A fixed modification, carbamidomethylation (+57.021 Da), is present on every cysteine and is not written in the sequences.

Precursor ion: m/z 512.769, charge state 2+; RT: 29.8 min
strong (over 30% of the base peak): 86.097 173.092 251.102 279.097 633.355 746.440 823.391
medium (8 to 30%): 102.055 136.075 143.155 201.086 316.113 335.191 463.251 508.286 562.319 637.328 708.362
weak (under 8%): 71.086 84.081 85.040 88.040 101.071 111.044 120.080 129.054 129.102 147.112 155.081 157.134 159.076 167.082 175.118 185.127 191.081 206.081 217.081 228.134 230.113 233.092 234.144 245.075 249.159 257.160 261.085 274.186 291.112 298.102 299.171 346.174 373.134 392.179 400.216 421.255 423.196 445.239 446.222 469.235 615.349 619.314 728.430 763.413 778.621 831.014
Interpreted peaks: {"84.081": "immonium K-17", "86.097": "immonium L/I", "88.040": "a1", "101.071": "immonium Q", "129.102": "y1-18", "136.075": "immonium Y", "147.112": "y1", "157.134": "internal IA-28", "185.127": "internal IA", "228.134": "internal VQ", "230.113": "internal QT", "234.144": "y2", "251.102": "a2", "261.085": "b2-18", "279.097": "b2", "299.171": "internal AVQ", "335.191": "y3", "392.179": "b3", "400.216": "internal AVQT", "445.239": "y4-18", "446.222": "y4-17", "463.251": "y4", "562.319": "y5", "615.349": "y6-18", "633.355": "y6", "728.430": "y7-18", "746.440": "y7"}
Peptide candidates:
* DYIAVQTSK	0.99
Mods: none; Molecular formula: C45H73N11O16; Monoisotopic mass: 1023.5237 Da; Bonds covered: 7 of 8; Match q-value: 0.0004; Neutral mass: 1023.523 Da
Apparently also in the isolation window: AEDAESFVR (2+), giving y1 175.118, b2 201.086, y2 274.186, b3 316.113, y3 421.255, y4 508.286, y5 637.328, y6 708.362, y7 823.391

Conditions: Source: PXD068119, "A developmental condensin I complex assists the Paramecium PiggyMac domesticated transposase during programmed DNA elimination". The material is from Paramecium tetraurelia. Enzymatic digestion was performed using trypsin. Instrument = timsTOF Pro 2.